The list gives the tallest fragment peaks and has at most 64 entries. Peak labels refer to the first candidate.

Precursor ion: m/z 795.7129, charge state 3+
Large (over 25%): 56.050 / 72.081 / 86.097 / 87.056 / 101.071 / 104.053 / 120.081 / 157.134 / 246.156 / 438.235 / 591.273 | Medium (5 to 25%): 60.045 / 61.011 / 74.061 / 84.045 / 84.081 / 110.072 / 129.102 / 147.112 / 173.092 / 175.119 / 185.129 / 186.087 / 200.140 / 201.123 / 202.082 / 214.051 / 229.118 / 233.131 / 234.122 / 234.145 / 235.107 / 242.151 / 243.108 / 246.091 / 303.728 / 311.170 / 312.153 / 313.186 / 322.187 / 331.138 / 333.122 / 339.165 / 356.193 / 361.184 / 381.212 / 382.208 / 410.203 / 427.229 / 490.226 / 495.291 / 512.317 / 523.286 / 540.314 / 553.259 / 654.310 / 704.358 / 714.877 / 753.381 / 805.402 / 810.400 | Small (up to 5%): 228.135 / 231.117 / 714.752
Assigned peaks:
mz,ion
175.119,y1 +R
246.156,y2 +A
361.184,y3 +D
490.226,y4 +E
591.273,y5 +T
704.358,y6 +I
805.402,y7 +T
185.129,b2 +AI
313.186,b3 +Q
427.229,b4 +N
540.314,b5 +I
410.203,b4-17
523.286,b5-17
157.134,a2
512.317,a5
200.140,internal NI-28
201.123,internal ID-28
228.135,internal NI
229.118,internal ID
235.107,internal SF
242.151,internal IQ
243.108,internal QN
356.193,internal IQN
60.045,imm. S
74.061,imm. T
84.045,imm. E-18
86.097,imm. L/I
87.056,imm. N
101.071,imm. Q
104.053,imm. M
120.081,imm. F
Candidate peptides: {"AIQNITSFDNTM(ox)IDTITEDAR": "99%"}
Mods: oxidation on M12
Formula: C99H161N27O39S
Monoisotopic mass: 2384.1166 Da
Explained intensity: 65%
Backbone bonds with an ion: 11 of 20
Protein match: Universal stress protein UspA (FTRO_0040140, A0A3F3HEM5)
Protein positions: 47-67
Species: Fructobacillus tropaeoli
Neutral mass: 2384.117 Da
Residues whose order the peaks leave open: A1-I2, T6-D14

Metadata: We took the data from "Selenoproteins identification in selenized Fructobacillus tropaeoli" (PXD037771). The sample comes from Fructobacillus tropaeoli. Digestion enzyme: trypsin. Measured on Q Exactive HF (HCD).